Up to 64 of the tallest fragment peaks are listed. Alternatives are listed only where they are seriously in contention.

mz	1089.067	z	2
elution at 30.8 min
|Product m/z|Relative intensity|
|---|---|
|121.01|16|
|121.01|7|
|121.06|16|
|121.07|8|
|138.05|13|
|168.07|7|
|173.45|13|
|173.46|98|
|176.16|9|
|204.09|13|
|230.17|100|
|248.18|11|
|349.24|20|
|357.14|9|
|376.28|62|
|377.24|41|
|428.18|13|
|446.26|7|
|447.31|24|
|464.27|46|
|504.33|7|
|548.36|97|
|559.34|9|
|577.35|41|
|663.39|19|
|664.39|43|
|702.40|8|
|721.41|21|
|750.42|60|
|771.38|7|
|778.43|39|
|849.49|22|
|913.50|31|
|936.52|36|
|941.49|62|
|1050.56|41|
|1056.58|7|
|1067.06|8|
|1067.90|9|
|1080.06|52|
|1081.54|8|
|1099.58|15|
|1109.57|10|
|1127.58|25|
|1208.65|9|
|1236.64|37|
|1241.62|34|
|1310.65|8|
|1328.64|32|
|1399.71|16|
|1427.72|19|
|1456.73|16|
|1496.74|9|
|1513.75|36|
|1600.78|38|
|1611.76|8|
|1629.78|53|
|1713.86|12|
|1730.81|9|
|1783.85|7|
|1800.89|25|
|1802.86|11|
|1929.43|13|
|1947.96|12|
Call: [TMT6plex]-FSLSGGYWNSVSDTAK[TMT6plex] (very strong)
Calculated monoisotopic mass: 2176.1206 Da; Share of listed intensity explained: 79%; Bond coverage: 15 of 15; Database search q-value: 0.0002; From protein: Ribosomal protein S6 kinase alpha-3 (RPS6KA3, P51812); Species: Homo sapiens
Interpreted peaks: cleaved tag 230.17 | a1 349.24 | y1 376.28 | b1 377.24 | b2-H2O 446.26 | y2 447.31 | b2 464.27 | y3 548.36 | b3-H2O 559.34 | b3 577.35 | y4 663.39 | b4 664.39 | b5 721.41 | y5 750.42 | b6 778.43 | y6 849.49 | a7 913.50 | y7 936.52 | b7 941.49 | y8 1050.56 | p-H2O²⁺ 1080.06 | a8 1099.58 | b8-H2O 1109.57 | b8 1127.58 | y9 1236.64 | b9 1241.62 | b10-H2O 1310.65 | b10 1328.64 | y10 1399.71 | b11 1427.72 | y11 1456.73 | b12-H2O 1496.74 | y12 1513.75 | y13 1600.78 | b13-H2O 1611.76 | b13 1629.78 | y14 1713.86 | b14 1730.81 | b15-H2O 1783.85 | y15 1800.89

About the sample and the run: Species: Homo sapiens. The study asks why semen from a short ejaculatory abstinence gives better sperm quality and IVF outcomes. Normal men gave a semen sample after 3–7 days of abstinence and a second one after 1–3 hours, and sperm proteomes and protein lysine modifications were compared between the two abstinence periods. The sample: material: sperm from semen; clinical group: normal. Proteolytic enzyme: trypsin. Which instrument and fragmentation? Orbitrap Fusion and HCD.